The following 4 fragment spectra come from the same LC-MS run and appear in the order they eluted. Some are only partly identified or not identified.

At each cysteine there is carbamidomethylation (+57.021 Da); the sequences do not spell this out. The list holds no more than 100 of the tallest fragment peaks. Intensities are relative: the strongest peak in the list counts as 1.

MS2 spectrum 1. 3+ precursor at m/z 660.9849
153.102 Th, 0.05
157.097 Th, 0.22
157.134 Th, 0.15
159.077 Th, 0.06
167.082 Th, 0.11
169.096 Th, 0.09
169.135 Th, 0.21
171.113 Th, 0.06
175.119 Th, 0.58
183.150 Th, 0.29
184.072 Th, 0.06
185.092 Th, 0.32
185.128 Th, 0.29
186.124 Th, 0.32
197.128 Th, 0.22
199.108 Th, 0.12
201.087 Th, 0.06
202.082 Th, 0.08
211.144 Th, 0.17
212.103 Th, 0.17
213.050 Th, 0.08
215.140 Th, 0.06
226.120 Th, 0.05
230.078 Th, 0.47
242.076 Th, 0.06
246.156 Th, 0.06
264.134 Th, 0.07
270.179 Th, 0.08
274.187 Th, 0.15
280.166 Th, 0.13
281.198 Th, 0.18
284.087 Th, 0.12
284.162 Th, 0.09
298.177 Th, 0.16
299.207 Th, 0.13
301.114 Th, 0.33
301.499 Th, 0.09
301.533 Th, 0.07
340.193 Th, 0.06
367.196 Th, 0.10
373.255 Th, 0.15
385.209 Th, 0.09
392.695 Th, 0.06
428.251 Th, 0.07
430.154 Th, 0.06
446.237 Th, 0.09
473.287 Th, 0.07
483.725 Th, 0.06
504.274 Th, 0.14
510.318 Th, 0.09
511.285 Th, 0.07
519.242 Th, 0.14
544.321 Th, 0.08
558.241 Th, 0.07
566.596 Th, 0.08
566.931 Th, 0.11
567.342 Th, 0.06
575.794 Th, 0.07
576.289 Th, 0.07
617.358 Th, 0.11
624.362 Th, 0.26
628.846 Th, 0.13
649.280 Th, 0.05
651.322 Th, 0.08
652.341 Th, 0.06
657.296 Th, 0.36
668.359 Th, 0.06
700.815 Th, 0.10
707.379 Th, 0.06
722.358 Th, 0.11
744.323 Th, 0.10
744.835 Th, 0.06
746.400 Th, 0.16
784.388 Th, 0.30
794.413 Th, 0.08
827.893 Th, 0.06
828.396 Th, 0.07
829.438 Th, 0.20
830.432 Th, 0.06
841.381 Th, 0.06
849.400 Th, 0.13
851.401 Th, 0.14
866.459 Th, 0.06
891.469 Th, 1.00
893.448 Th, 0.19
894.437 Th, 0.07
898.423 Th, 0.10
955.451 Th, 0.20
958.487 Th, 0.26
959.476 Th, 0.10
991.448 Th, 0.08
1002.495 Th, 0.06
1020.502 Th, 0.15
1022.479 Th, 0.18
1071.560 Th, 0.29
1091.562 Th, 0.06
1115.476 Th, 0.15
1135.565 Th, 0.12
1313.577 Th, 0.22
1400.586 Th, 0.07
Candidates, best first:
  VPSPLSSPTCGNCGGHVVR: very strong
Protein's organism: Streptomyces peucetius
Fragment assignments: a(2) at 169.135, y(1) at 175.119, b(2) at 197.128, y(2) at 274.187, int(SPL-H2O) at 280.166, b(3) at 284.162, int(SPL) at 298.177, y(3) at 373.255, int(SPLS) at 385.209, y(7)++ at 392.695, y(4) at 510.318, y(10)++ at 558.241, y(16)+++ at 566.596, y(16)+++ isotope at 566.931, y(5) at 567.342, y(6) at 624.362, y(12)++ at 657.296, b(7) at 668.359, y(13)++ at 700.815, y(14)++ at 744.323, y(7) at 784.388, y(16)++ at 849.400, b(9) at 866.459, y(8) at 898.423, y(9) at 955.451, y(10) at 1115.476, y(12) at 1313.577
Probable second peptide in the scan: GKLEM[Oxidation]ELTVER/2 at m/z 660.85, with b(2) at 186.124, b(3) at 299.207, b(4) at 428.251, y(4) at 504.274, y(5) at 617.358, y(6) at 746.400, y(8) at 1022.479, y(9) at 1135.565

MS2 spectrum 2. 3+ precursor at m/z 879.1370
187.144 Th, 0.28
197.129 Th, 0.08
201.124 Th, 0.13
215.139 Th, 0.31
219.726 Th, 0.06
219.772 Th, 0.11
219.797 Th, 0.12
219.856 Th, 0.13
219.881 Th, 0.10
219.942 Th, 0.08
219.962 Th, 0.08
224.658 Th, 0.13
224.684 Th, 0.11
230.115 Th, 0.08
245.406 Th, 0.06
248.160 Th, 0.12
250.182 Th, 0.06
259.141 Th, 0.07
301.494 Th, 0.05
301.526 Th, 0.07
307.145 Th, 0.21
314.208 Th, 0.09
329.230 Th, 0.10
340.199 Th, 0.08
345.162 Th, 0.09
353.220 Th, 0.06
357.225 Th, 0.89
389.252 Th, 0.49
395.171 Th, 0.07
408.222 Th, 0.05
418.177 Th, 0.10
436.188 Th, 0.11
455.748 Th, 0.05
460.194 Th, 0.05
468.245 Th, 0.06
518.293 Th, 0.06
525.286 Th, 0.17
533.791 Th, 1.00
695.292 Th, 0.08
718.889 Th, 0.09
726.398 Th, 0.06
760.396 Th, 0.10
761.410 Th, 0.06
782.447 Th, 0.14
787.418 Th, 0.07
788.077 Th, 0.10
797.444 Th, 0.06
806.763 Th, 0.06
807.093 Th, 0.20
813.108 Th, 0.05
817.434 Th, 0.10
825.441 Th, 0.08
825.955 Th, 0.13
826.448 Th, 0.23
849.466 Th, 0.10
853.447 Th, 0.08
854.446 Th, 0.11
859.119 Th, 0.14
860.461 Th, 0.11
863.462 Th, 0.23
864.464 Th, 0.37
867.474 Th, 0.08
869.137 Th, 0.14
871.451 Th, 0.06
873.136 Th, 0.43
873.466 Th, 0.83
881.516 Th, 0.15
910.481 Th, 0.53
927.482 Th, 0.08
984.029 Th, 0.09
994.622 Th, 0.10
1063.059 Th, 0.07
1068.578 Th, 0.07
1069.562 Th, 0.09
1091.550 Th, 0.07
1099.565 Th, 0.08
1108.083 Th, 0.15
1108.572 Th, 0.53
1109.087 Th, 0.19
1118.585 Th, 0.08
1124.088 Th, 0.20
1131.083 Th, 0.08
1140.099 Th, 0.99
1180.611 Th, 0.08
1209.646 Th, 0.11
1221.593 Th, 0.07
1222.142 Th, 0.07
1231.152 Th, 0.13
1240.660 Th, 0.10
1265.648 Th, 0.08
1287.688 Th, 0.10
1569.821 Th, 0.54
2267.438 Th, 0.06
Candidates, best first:
  SLRPGGTLVISGATSGDRPSHAELTR: moderate
  SLRPGGTIVISGATSGDRPSHAELTR: very weak
The sequence fits with Ile and with Leu.
Fragment assignments for the leading candidate: int(TL-CO) at 187.144, int(TL-H2O) at 197.129, b(2) at 201.124, int(TL) at 215.139, int(GAT) at 230.115, y(2)-NH3 at 259.141, int(TLV) at 314.208, a(3) at 329.230, b(3)-NH3 at 340.199, b(3) at 357.225, y(3) at 389.252, y(8)++ at 455.748, y(4) at 518.293, y(9)-NH3++ at 525.286, y(9)++ at 533.791, b(16)-H2O++ at 718.889, y(6) at 726.398, y(23)+++ at 760.396, b(8) at 782.447, b(18)-H2O++ at 854.446, b(18)++ at 863.462, p-H2O+++ at 873.136, p-NH3+++ at 873.466, b(9) at 881.516, y(8) at 910.481, y(18)++ at 927.482, y(19)++ at 984.029, b(10) at 994.622, y(21)++ at 1063.059, y(22)++ at 1091.550, b(23)++ at 1124.088, y(23)-H2O++ at 1131.083, y(23)++ at 1140.099, b(24)++ at 1180.611, y(24)-NH3++ at 1209.646, y(11)-NH3 at 1221.593, b(25)-H2O++ at 1222.142, b(25)++ at 1231.152, b(17) at 1569.821

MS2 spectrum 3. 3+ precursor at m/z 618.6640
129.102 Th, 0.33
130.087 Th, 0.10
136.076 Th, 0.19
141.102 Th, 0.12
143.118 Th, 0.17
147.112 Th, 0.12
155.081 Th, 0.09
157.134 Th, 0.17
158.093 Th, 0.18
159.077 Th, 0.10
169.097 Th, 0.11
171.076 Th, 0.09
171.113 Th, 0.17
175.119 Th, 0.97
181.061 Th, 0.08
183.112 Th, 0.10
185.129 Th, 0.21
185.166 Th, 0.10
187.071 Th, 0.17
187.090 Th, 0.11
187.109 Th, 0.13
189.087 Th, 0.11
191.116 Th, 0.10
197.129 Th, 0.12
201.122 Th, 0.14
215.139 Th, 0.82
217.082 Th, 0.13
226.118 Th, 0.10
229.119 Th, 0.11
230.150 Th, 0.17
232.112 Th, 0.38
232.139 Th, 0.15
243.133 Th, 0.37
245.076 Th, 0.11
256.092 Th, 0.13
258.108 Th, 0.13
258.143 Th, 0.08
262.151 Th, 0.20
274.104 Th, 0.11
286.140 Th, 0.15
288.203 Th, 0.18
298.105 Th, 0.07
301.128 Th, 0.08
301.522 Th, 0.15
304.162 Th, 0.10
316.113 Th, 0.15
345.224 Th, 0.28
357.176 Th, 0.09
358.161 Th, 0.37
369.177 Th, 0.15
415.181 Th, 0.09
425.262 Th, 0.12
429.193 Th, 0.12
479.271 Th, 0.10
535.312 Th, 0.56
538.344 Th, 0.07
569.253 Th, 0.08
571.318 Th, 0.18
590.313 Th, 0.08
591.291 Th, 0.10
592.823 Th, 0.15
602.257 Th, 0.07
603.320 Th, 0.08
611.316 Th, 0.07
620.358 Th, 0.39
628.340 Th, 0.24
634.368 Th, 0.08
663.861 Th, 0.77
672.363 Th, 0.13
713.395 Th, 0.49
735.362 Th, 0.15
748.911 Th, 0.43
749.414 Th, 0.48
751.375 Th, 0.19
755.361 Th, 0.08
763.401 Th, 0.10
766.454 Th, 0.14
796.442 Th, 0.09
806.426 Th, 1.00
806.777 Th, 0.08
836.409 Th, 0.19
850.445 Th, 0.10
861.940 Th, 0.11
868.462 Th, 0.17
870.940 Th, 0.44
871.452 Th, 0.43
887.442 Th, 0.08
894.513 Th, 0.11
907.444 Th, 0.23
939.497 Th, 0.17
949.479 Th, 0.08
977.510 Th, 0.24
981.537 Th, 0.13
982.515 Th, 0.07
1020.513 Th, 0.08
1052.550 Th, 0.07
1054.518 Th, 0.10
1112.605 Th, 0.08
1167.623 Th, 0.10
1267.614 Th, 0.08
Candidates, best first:
  IEDAVAADLAGRTPEAVR: very strong
Fragment assignments: int(AV-CO) at 143.118, int(LA-CO) at 157.134, y(1)-NH3 at 158.093, int(DA-CO) at 159.077, int(AV) at 171.113, y(1) at 175.119, int(LA) at 185.129, int(DA) at 187.071, int(DL-CO) at 201.122, a(2) at 215.139, int(ED-CO) at 217.082, int(DL) at 229.119, b(2) at 243.133, int(ED) at 245.076, int(AAD) at 258.108, int(DAV) at 286.140, int(EDA-H2O) at 298.105, int(EDA) at 316.113, y(3) at 345.224, int(DAVA) at 357.176, b(3) at 358.161, int(EDAV) at 415.181, b(4) at 429.193, y(10)++ at 535.312, y(5) at 571.318, y(11)++ at 592.823, y(12)++ at 628.340, y(13)++ at 663.861, y(6) at 672.363, y(14)++ at 713.395, y(15)++ at 748.911, y(15)++ isotope at 749.414, y(16)++ at 806.426, y(17)-H2O++ at 861.940, y(8)-NH3 at 868.462, y(17)++ at 870.940, y(9)-NH3 at 939.497, y(11)-NH3 at 1167.623

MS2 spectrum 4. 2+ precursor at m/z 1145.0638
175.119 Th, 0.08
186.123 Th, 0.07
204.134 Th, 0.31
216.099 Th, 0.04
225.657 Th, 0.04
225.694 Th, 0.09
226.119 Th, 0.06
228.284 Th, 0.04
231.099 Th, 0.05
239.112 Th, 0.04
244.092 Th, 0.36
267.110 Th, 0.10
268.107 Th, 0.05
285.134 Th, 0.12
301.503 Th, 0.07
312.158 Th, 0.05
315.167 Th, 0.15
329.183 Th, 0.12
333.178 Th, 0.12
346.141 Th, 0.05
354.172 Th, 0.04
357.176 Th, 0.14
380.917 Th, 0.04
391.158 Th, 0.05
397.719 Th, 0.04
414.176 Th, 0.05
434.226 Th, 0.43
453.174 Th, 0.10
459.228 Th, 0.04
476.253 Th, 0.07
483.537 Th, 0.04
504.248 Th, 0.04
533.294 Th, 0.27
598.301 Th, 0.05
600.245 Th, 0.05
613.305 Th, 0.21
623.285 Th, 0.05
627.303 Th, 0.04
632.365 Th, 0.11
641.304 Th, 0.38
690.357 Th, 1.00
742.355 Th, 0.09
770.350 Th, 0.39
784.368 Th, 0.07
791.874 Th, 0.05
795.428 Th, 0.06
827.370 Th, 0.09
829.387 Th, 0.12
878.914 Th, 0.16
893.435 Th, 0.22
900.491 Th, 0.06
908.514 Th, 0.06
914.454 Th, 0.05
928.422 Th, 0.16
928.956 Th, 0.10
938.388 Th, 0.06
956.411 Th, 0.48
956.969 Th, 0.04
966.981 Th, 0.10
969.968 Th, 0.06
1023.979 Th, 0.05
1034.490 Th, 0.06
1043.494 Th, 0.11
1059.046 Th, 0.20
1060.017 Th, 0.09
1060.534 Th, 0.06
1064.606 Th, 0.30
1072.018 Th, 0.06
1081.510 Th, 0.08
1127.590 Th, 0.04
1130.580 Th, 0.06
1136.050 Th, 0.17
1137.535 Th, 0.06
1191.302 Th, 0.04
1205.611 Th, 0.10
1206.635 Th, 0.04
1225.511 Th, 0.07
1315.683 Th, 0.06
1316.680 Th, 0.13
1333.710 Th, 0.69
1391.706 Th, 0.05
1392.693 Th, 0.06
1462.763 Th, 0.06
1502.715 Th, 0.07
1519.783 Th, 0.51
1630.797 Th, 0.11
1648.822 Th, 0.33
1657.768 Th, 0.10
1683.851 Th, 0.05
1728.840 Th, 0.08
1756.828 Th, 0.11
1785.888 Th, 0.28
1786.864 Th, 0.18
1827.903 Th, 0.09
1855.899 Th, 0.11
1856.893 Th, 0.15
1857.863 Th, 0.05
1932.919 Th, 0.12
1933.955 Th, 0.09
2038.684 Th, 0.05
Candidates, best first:
  GDALFHEGEPGDRLYVVTEGK: very strong
Protein's organism: Streptomyces peucetius
Fragment assignments: y(2)-H2O at 186.123, y(2) at 204.134, a(3) at 216.099, int(TE) at 231.099, int(HE-CO) at 239.112, b(3) at 244.092, int(HE) at 267.110, int(FH) at 285.134, y(3)-H2O at 315.167, a(4) at 329.183, y(3) at 333.178, b(4) at 357.176, int(FHE) at 414.176, y(4) at 434.226, int(HEGE) at 453.174, a(5) at 476.253, b(5) at 504.248, y(5) at 533.294, b(6)-H2O at 623.285, y(6) at 632.365, b(6) at 641.304, a(7) at 742.355, b(7) at 770.350, y(7) at 795.428, b(8) at 827.370, b(15)++ at 829.387, b(16)++ at 878.914, y(16)++ at 893.435, y(8) at 908.514, a(9) at 928.422, b(9)-H2O at 938.388, b(9) at 956.411, y(17)++ at 966.981, b(18)-H2O++ at 969.968, b(19)-H2O++ at 1034.490, b(19)++ at 1043.494, y(19)++ at 1059.046, y(9) at 1064.606, b(20)++ at 1072.018, p-H2O++ at 1136.050, b(12) at 1225.511, y(12)-H2O at 1315.683, y(12)-NH3 at 1316.680, y(12) at 1333.710, y(13) at 1462.763, y(14) at 1519.783, y(15)-H2O at 1630.797, y(15) at 1648.822, b(15) at 1657.768, a(16) at 1728.840, b(16) at 1756.828, y(16) at 1785.888, a(17) at 1827.903, b(17) at 1855.899, b(17) isotope at 1856.893, y(17) at 1932.919

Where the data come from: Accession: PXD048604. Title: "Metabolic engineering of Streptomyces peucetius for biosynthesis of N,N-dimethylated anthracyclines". Source organism: Streptomyces peucetius subsp. caesius. The protease used was trypsin. Instrument used: Q Exactive HF. Fragmentation used: HCD.